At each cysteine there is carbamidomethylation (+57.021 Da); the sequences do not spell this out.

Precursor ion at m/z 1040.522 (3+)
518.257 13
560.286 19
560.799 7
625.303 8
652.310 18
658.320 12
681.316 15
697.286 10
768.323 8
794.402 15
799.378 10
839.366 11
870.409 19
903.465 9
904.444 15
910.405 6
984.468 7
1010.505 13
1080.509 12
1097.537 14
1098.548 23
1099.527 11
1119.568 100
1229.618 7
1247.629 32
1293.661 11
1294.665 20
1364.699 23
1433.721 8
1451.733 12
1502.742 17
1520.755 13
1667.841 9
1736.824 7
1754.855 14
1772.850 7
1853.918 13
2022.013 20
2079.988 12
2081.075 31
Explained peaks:
y6	518.257
y7 +Y	681.316
y8 +L	794.402
y11 +PEV	1119.568
y11²⁺	560.286
y12 +Q	1247.629
y14 +SV	1433.721
y16 +SF	1667.841
y17 +S	1754.855
y20 +PVA	2022.013
b7	652.310
b8 +F	799.378
b9 +A	870.409
b10 +N	984.468
b11 +I	1097.537
b13 +PV	1293.661
b14 +A	1364.699
b15 +S	1451.733
b18 +SFS	1772.850
y12-H2O	1229.618
y17-H2O	1736.824
y18-H2O²⁺	904.444
b11-NH3	1080.509
b16-H2O	1520.755
b19-H2O	1853.918
b21-NH3	2079.988
b11+i	1098.548
b13+i	1294.665
Best candidate: AGFYGGVFANIPVASSFSVQPEVLYN[Deamidated]GAGAK as its M+1 isotope
How sure: 90%
Theoretical neutral mass: 3117.5448 Da
Backbone bonds with an ion: 15 of 30
Neutral mass: 3118.544 Da (M+1 peak)
Order not fixed by the main ion series: A1-V7, P12-V13, S16-F17, P21-V23, N26-K31

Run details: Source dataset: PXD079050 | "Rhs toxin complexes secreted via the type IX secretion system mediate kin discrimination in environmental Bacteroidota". The sample analysed here came from Chryseobacterium nematophagum. Sample details: material: culture supernatant (secreted proteins); genotype: wild type; time: overnight culture; extract: TCA precipitation. The peptides result from digestion with trypsin. The instrument used was timsTOF HT.